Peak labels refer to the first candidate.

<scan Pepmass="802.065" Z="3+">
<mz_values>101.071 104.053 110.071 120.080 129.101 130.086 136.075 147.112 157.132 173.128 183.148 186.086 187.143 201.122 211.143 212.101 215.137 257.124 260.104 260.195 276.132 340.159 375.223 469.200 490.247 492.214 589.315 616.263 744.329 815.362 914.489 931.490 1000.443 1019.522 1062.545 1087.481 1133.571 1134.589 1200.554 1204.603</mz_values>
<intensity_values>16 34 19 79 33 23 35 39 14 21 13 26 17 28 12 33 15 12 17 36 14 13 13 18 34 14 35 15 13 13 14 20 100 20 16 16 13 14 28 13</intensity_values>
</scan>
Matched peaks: imm(Q) at 101.071, imm(M) at 104.053, imm(F) at 120.080, y1-18 at 129.101, y1-17 at 130.086, y1 at 147.112, a2 at 173.128, internal-AN at 186.086, internal-TI-28 at 187.143, b2 at 201.122, internal-PN at 212.101, internal-TI at 215.137, internal-ANA at 257.124, internal-MQ at 260.104, y2 at 260.195, internal-FQ at 276.132, internal-PNGA at 340.159, y3 at 375.223, internal-PNGAE at 469.200, y4 at 490.247, y5 at 589.315, y9 at 1062.545, y10 at 1133.571, b12 at 1200.554, y11 at 1204.603
Best hit: LSPNGAEFQANAAAMQTIVDDLK
Reliability: high, 90%
Bonds covered: 9 of 22; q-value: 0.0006; Measured neutral mass: 2403.173 Da; Residues whose order the peaks leave open: L1-S2, P3-A12, M15-I18

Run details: Peptides were generated by digestion with trypsin. MS instrument: Q Exactive. Multiply charged fragments may be listed at their singly charged m/z, since the data were charge-deconvoluted.